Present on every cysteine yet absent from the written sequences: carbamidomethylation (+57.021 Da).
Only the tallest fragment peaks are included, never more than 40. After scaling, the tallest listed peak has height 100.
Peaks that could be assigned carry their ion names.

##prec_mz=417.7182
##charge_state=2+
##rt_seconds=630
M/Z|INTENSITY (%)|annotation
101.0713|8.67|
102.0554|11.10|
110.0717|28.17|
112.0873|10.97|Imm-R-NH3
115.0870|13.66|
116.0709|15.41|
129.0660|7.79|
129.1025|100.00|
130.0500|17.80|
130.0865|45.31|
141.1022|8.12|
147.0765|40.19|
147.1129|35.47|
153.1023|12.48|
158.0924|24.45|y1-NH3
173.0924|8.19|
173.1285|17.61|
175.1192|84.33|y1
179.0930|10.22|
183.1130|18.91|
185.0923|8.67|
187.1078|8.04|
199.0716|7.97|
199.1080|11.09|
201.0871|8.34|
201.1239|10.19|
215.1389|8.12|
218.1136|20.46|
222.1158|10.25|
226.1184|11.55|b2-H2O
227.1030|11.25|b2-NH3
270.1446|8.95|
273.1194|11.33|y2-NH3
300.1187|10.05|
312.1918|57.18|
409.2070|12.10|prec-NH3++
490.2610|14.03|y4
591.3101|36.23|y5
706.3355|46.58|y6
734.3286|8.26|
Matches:
  KDTTVDR [near certain]
Monoisotopic mass: 833.4243 Da
Bond coverage: 4 of 6
Source protein: BMA-TLN-1, isoform a (bma-tln-1, A0A0J9Y905)
Order not fixed by the main ion series: T4-D6

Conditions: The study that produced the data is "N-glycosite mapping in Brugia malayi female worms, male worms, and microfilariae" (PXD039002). Sample organism: Brugia malayi. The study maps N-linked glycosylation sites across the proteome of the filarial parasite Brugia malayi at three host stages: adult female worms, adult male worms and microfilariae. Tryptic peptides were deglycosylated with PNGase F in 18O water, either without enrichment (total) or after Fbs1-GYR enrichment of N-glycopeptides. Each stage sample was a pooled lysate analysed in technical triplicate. Sample details: material: microfilariae; time: microfilariae; treatment: PNGase F deglycosylation in 18O water; extract: total tryptic peptides (no enrichment). Protease for the digest: trypsin. Fragmentation by HCD; spectra measured on Q Exactive.